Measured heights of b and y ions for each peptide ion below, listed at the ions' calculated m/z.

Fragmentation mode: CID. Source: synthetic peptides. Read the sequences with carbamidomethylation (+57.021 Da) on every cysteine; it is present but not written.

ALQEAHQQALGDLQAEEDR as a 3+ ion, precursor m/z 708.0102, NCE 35
- 290.146 | 677 (y2)
- 310.138 | 91 (y5++)
- 313.187 | 254 (b3)
- 374.167 | 463 (y6++)
- 419.188 | 2357 (y3)
- 430.709 | 907 (y7++)
- 442.230 | 344 (b4)
- 453.725 | 1023 (b8++)
- 488.223 | 477 (y8++)
- 489.244 | 4570 (b9++)
- 513.267 | 252 (b5)
- 516.733 | 1406 (y9++)
- 545.786 | 7226 (b10++)
- 548.231 | 5532 (y4)
- 573.275 | 2232 (y10++)
- 574.296 | 2768 (b11++)
- 608.794 | 594 (y11++)
- 619.268 | 9999 (y5)
- 631.810 | 8910 (b12++)
- 650.326 | 724 (b6)
- 688.352 | 9940 (b13++)
- 736.852 | 229 (y13++)
- 747.327 | 7875 (y6)
- 752.381 | 7250 (b14++)
- 787.900 | 9931 (b15++)
- 805.382 | 370 (y14++)
- 852.421 | 3811 (b16++)
- 860.411 | 1903 (y7)
- 905.422 | 1359 (y16++)
- 906.443 | 953 (b8)
- 916.942 | 2795 (b17++)
- 974.456 | 1459 (b18++)
- 975.438 | 2464 (y8)
- 977.480 | 3476 (b9)
- 1032.459 | 6874 (y9)
- 1090.564 | 2080 (b10)
- 1145.543 | 1139 (y10)
- 1147.585 | 567 (b11)
- 1216.580 | 235 (y11)
- 1262.612 | 762 (b12)
- 1375.696 | 615 (b13)

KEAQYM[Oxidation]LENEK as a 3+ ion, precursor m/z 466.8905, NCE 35
- 147.113 | 121 (y1)
- 165.095 | 5 (b3++)
- 195.603 | 39 (y3++)
- 229.124 | 124 (b4++)
- 258.145 | 316 (b2)
- 260.124 | 57 (y4++)
- 276.155 | 202 (y2)
- 316.666 | 809 (y5++)
- 329.182 | 748 (b3)
- 384.173 | 7919 (b6++)
- 390.184 | 4011 (y6++)
- 390.198 | 4011 (y3)
- 440.715 | 2411 (b7++)
- 457.241 | 4155 (b4)
- 471.715 | 656 (y7++)
- 505.237 | 612 (b8++)
- 519.241 | 4509 (y4)
- 535.745 | 349 (y8++)
- 562.258 | 369 (b9++)
- 571.263 | 887 (y9++)
- 620.304 | 3012 (b5)
- 626.779 | 662 (b10++)
- 632.325 | 9999 (y5)
- 635.785 | 145 (y10++)
- 767.339 | 1330 (b6)
- 779.360 | 1391 (y6)
- 880.423 | 148 (b7)
- 942.424 | 148 (y7)
- 1009.466 | 24 (b8)
- 1070.482 | 2 (y8)
- 1123.509 | 1 (b9)
- 1141.519 | 1 (y9)

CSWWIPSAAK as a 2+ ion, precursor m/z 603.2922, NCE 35
- 218.150 | 129 (y2)
- 237.140 | 9 (y5++)
- 248.070 | 1115 (b2)
- 289.187 | 86 (y3)
- 376.219 | 265 (y4)
- 386.721 | 40 (y7++)
- 434.149 | 2851 (b3)
- 473.272 | 9999 (y5)
- 479.761 | 1214 (y8++)
- 523.277 | 71 (y9++)
- 586.356 | 5009 (y6)
- 620.229 | 1927 (b4)
- 733.313 | 3276 (b5)
- 772.435 | 7031 (y7)
- 830.365 | 168 (b6)
- 917.397 | 88 (b7)
- 958.515 | 3840 (y8)
- 988.435 | 273 (b8)
- 1045.547 | 219 (y9)
- 1059.472 | 417 (b9)

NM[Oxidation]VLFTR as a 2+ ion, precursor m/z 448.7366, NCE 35
- 175.119 | 287 (y1)
- 262.086 | 5468 (b2)
- 276.167 | 1383 (y2)
- 318.197 | 42 (y5++)
- 361.154 | 3383 (b3)
- 391.715 | 1109 (y6++)
- 423.235 | 5058 (y3)
- 474.238 | 1636 (b4)
- 536.319 | 6284 (y4)
- 621.307 | 450 (b5)
- 635.388 | 9999 (y5)
- 722.354 | 141 (b6)
- 782.423 | 110 (y6)

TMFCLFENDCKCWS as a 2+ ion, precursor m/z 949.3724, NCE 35
- 292.129 | 605 (y2)
- 380.164 | 282 (b3)
- 452.160 | 833 (y3)
- 485.181 | 15 (y7++)
- 540.195 | 423 (b4)
- 549.703 | 98 (y8++)
- 580.255 | 1042 (y4)
- 623.237 | 66 (y9++)
- 653.279 | 821 (b5)
- 679.779 | 282 (y10++)
- 723.796 | 352 (b11++)
- 740.285 | 1373 (y5)
- 759.794 | 568 (y11++)
- 800.347 | 1503 (b6)
- 803.811 | 5385 (b12++)
- 833.328 | 2727 (y12++)
- 855.312 | 1606 (y6)
- 896.851 | 9999 (b13++)
- 898.849 | 312 (y13++)
- 929.390 | 1476 (b7)
- 969.355 | 1889 (y7)
- 1043.432 | 487 (b8)
- 1098.398 | 2052 (y8)
- 1158.459 | 1077 (b9)
- 1245.466 | 1940 (y9)
- 1318.490 | 782 (b10)
- 1358.550 | 701 (y10)
- 1446.585 | 1892 (b11)
- 1518.581 | 549 (y11)
- 1606.616 | 3181 (b12)
- 1665.649 | 177 (y12)
- 1792.695 | 8 (b13)
- 1796.690 | 8 (y13)

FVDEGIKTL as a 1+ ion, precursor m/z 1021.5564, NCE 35
- 361.245 | 1671 (y3)
- 362.171 | 1135 (b3)
- 474.329 | 353 (y4)
- 491.214 | 368 (b4)
- 531.350 | 1000 (y5)
- 548.235 | 1288 (b5)
- 660.393 | 2055 (y6)
- 661.319 | 5136 (b6)
- 775.420 | 1739 (y7)
- 789.414 | 2030 (b7)
- 874.488 | 125 (y8)
- 890.462 | 9999 (b8)

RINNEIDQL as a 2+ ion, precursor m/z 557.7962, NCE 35
- 260.160 | 815 (y2)
- 270.192 | 198 (b2)
- 314.164 | 143 (b5++)
- 370.706 | 776 (b6++)
- 375.187 | 2372 (y3)
- 384.235 | 515 (b3)
- 428.220 | 2790 (b7++)
- 488.271 | 830 (y4)
- 492.249 | 5737 (b8++)
- 498.278 | 663 (b4)
- 617.314 | 202 (y5)
- 627.321 | 3098 (b5)
- 731.357 | 260 (y6)
- 740.405 | 9999 (b6)
- 845.400 | 193 (y7)
- 855.432 | 2798 (b7)
- 958.484 | 13 (y8)
- 983.490 | 1597 (b8)

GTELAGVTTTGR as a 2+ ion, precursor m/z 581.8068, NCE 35
- 159.076 | 1 (b2)
- 175.119 | 85 (y1)
- 232.140 | 506 (y2)
- 288.119 | 417 (b3)
- 333.188 | 1210 (y3)
- 346.190 | 5 (y7++)
- 381.709 | 22 (y8++)
- 401.203 | 950 (b4)
- 434.236 | 2590 (y4)
- 438.251 | 94 (y9++)
- 472.240 | 3779 (b5)
- 502.772 | 724 (y10++)
- 529.262 | 799 (b6)
- 535.283 | 6728 (y5)
- 553.296 | 64 (y11++)
- 628.330 | 4069 (b7)
- 634.352 | 1733 (y6)
- 691.373 | 9999 (y7)
- 729.378 | 1941 (b8)
- 762.410 | 3789 (y8)
- 830.425 | 651 (b9)
- 875.495 | 873 (y9)
- 931.473 | 477 (b10)
- 988.495 | 160 (b11)
- 1004.537 | 132 (y10)